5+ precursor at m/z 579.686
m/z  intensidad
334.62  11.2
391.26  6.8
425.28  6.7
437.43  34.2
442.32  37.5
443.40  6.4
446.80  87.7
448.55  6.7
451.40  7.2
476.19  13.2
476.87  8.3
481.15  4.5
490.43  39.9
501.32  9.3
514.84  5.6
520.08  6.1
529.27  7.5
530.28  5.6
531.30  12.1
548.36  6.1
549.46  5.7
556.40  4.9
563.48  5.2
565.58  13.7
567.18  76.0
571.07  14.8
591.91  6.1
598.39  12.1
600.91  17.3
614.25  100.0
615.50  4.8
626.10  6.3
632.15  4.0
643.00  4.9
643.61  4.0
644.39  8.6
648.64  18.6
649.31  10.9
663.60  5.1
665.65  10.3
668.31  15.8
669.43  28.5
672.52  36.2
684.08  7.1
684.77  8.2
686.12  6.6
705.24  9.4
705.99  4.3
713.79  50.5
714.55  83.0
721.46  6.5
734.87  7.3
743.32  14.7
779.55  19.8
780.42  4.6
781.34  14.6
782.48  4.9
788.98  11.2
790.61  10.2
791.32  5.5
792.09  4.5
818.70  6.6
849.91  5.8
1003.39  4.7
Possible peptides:
- [TMTpro]-HPEM[Oxidation]ADQAHMPYTNAVIHEVQR, near certain, 99%
Modifications: a TMTpro tag on the N-terminus and oxidation on M4
Matched intensity: 34%
Bond coverage: 10 of 21
Observed mass: 2893.394 Da
Order not fixed by the main ion series: P2-D6, Q7-A8, Y12-N14, I17-H18, E19-R22
Annotation: b3(2+) or y5(2+) = 334.62, b1 = 442.32, b1 13C = 443.40, y8(2+) or y12(3+) = 476.19, b6(2+) = 501.32, y4 = 531.30, b7(2+) or y14(3+) = 565.58, b8(2+) = 600.91, b14(3+) = 648.64, y11(2+) = 665.65, y5 or b3 = 668.31, b9(2+) = 669.43, b15(3+) = 672.52, y12(2+) = 713.79, b10(2+) = 734.87, y19(3+) or b17(3+) = 743.32, y13(2+) = 779.55, y6 = 781.34, y6 13C = 782.48, b18(3+) = 788.98

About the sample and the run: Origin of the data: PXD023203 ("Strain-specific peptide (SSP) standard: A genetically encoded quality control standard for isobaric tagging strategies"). Sample: Mus musculus. Recorded for this sample: material: liver; mixed channels: liver from 8 mouse strains (129S1/SvImJ, A/J, C57BL/6J, CAST/EiJ, NOD/ShiLtJ, NZO/HlLtJ, PWK/PhJ, WSB/EiJ). The proteins underwent trypsin digestion. For these measurements the instrument was Orbitrap Eclipse and fragmentation was done by CID. Fragment masses are of low resolution, good to about 0.5 m/z.